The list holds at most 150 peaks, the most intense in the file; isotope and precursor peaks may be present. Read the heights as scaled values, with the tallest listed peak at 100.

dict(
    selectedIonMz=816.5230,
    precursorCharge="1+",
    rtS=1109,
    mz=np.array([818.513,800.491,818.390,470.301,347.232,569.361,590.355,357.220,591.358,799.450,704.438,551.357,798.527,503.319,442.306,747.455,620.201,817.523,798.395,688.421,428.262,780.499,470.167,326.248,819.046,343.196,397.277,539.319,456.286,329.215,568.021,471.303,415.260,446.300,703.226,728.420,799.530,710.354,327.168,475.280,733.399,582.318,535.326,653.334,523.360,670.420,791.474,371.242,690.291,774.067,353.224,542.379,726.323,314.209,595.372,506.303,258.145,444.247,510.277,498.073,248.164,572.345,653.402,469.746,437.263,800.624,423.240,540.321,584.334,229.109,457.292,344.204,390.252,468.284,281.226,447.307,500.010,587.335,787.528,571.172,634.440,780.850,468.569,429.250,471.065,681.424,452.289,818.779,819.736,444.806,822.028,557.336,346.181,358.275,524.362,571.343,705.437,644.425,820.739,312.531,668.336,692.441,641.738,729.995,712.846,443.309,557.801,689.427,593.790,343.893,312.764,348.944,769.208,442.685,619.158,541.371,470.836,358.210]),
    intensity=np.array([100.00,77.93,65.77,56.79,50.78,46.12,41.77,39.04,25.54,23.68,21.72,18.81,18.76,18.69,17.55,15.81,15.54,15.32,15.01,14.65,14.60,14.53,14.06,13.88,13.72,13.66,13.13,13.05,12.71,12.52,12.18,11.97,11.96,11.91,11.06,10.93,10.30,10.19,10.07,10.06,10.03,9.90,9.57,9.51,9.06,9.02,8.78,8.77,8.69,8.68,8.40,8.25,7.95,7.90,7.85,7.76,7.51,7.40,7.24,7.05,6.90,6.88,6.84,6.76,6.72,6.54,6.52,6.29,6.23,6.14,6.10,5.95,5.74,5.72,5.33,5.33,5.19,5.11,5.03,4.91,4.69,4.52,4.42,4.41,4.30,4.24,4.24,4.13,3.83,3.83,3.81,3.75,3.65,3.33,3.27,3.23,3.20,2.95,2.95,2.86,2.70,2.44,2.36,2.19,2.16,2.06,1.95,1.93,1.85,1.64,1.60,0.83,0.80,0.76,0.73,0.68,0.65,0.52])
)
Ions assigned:
248.164	y(2)+ +TK
347.232	y(3)+ +V
446.300	y(4)+ +V
503.319	y(5)+ +G
590.355	y(6)+ +S
314.209	b(3)+ +ILS
470.301	b(5)+ +GV
569.361	b(6)+ +V
670.420	b(7)+ +T
329.215	y(3)-H2O+
572.345	y(6)-H2O+
353.224	b(4)-H2O+
452.289	b(5)-H2O+
551.357	b(6)-H2O+
442.306	a(5)+
541.371	a(6)+
798.527	p-H2O+
258.145	int. LSG
343.196	int. SGVV
357.220	int. LSGV
344.204	int. SGVV isotope
443.309	a(5)+ isotope
447.307	y(4)+ isotope
471.303	b(5)+ isotope
591.358	y(6)+ isotope
799.530	p-H2O+ isotope
Possible identities:
  ILSGVVTK: near certain
Mods: none; Formula: C37H69N9O11; Error: +5.0 ppm; Share of listed intensity explained: 34%; Species: Homo sapiens; Neutral mass: 815.516 Da

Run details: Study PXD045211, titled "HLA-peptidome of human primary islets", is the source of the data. Origin (species): Homo sapiens. The sample: material: pancreatic islets; clinical group: non-diabetic donor; treatment: none (untreated); extract: HLA class I-bound peptides (W6/32 immunoprecipitation). Data were acquired on peptides that had not been treated with a protease. Instrument: timsTOF SCP.